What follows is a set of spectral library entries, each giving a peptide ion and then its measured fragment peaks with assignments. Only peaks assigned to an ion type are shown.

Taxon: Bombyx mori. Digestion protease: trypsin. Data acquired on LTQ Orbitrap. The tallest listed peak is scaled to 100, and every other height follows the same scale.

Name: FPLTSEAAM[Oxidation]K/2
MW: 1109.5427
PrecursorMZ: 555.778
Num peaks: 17
217.133 21 a2
245.127 6 b2
294.147 6 y2
358.211 9 b3
424.712 14 y8-H2O(2+)
436.221 15 y4
450.244 13 y9-CH4SO(2+)
459.259 10 b4
473.237 33 y9-H2O(2+)
482.242 95 y9(2+)
523.777 100 p-CH4SO(2+)
588.296 7 y6-CH4SO
652.295 57 y6
689.344 12 y7-CH4SO
753.343 84 y7
802.430 7 y8-CH4SO
866.426 62 y8
Est. probability: 99%

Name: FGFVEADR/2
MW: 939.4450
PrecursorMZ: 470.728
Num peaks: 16
120.080 7 imm(F)
175.118 3 y1
177.102 4 a2
205.096 5 b2
290.144 3 y2
352.164 27 b3
361.182 25 y3
368.683 25 y6(2+)
423.237 26 a4
451.232 20 b4
490.222 100 y4
580.275 8 b5
589.292 86 y5
736.360 41 y6
766.339 3 b7
793.381 20 y7
Est. probability: 99%

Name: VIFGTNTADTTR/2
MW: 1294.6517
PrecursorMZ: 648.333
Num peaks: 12
377.213 6 y3
492.240 6 y4
533.250 76 y10-H2O(2+)
542.255 100 y10(2+)
563.277 12 y5
664.322 7 y6
778.367 14 y7
879.414 9 y8
918.433 6 y9-H2O
936.435 27 y9
1065.497 10 y10-H2O
1083.503 36 y10
Est. probability: 99%

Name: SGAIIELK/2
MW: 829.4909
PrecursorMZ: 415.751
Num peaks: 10
145.060 3 b2
216.097 5 b3
260.195 4 y2
343.724 3 y6(2+)
371.226 100 y3-H2O
389.238 3 y3
442.264 3 b5
502.318 32 y4
615.404 19 y5
686.440 10 y6
Est. probability: 98%